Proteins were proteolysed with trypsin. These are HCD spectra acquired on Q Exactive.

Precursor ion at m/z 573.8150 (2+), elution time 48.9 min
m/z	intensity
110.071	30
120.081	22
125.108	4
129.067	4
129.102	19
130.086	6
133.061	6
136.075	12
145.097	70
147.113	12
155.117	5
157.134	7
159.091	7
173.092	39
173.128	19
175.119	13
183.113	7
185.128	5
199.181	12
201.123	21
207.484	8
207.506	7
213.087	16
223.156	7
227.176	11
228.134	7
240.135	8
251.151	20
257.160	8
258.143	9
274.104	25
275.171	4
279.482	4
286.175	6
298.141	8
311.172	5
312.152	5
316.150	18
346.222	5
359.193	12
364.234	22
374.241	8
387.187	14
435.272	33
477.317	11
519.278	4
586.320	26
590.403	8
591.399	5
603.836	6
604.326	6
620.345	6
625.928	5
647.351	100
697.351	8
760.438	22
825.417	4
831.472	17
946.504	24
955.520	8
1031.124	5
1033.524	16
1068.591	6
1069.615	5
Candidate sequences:
1. LSDALPDFIR, probability 99%
Modified residues: none
Molecular formula: C52H83N13O16
Monoisotopic mass: 1145.6081 Da
Mass error: +6.4 ppm
Bonds covered: 7 of 9
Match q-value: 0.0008
Observed mass: 1145.615 Da
Residues the ladder does not order: P6-D7, F8-I9
Identified fragments: 120.081 (imm F), 173.128 (a2), 175.119 (y1), 183.113 (b2-H2O), 201.123 (b2), 274.104 (internal SDA), 298.141 (b3-H2O), 316.150 (b3), 359.193 (a4), 387.187 (b4), 435.272 (y3), 647.351 (y5), 760.438 (y6), 831.472 (y7), 946.504 (y8), 1033.524 (y9)